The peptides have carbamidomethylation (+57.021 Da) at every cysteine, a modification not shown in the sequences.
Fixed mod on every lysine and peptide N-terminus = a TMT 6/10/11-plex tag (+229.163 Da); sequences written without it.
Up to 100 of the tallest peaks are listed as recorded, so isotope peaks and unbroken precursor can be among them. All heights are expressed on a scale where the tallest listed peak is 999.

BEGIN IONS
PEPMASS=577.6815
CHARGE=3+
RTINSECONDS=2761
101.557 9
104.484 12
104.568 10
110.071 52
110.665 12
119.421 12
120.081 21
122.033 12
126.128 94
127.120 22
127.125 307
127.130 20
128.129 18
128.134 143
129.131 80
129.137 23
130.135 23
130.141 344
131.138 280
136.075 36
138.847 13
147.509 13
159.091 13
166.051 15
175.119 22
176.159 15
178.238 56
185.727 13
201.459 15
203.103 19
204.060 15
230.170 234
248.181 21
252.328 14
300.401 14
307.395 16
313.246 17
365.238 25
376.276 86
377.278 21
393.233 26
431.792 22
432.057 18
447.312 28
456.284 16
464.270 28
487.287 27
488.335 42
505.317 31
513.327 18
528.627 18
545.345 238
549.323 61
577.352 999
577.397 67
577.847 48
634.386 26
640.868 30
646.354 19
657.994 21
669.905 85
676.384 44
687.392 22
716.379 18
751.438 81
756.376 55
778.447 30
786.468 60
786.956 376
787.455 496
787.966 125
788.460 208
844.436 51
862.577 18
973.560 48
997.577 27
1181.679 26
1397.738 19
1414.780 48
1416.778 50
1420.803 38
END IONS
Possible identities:
1. YAYELKEK | 99%
Calculated monoisotopic mass: 1730.0223 Da; Intensity explained: 35%; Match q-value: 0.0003; Taxon: Felis catus
Fragment annotation:
130.14: reporter
127.13: reporter
131.14: reporter
230.17: intact tag
128.13: reporter
126.13: reporter
376.28: y1
669.91: y7++
129.13: reporter
756.38: b4
488.34: y4++
136.08: immonium Y
505.32: y2
464.27: b2
393.23: b1
634.39: y6++
365.24: a1
129.14: reporter
130.14: reporter
431.79: y3++
127.12: reporter
377.28: y1 13C
127.13: reporter
128.13: reporter
862.58: y3

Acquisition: Organism of origin: Felis catus. Recorded for this sample: material: kidney medulla. Proteolytic enzyme: trypsin. The spectra were recorded on Orbitrap Fusion Lumos.